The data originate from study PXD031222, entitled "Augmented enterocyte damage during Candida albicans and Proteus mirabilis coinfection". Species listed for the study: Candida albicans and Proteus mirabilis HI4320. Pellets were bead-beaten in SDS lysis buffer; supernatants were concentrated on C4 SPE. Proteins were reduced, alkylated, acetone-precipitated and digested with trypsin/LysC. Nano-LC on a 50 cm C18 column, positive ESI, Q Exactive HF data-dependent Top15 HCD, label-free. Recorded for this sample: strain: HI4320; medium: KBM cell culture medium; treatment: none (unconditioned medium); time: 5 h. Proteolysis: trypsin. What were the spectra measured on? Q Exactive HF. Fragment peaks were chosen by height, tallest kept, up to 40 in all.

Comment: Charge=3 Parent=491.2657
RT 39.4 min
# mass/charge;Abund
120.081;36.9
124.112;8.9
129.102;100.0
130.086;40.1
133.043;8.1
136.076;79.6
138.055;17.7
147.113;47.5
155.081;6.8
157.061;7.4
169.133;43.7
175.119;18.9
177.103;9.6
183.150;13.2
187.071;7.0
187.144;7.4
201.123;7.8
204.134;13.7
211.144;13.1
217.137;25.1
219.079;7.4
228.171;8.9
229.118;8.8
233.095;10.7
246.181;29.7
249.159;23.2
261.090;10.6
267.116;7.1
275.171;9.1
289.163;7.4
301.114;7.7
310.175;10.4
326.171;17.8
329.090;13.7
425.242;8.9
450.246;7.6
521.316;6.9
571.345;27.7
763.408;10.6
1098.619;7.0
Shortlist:
  IMENGEVKPLDVK: 90%
Formula: C64H110N16O21S; Theoretical neutral mass: 1470.7752 Da; Backbone bonds with an ion: 4 of 12; Protein match: Co-chaperonin GroES (groES, B4EXE3); Location: 48-60
Peak annotations: 129.102 y1-H2O, 130.086 y1-NH3, 147.113 y1, 217.137 a2, 228.171 y2-H2O, 246.181 y2, 301.114 int(ENG), 326.171 int(PLD), 425.242 int(PLDV), 571.345 y5, 1098.619 y10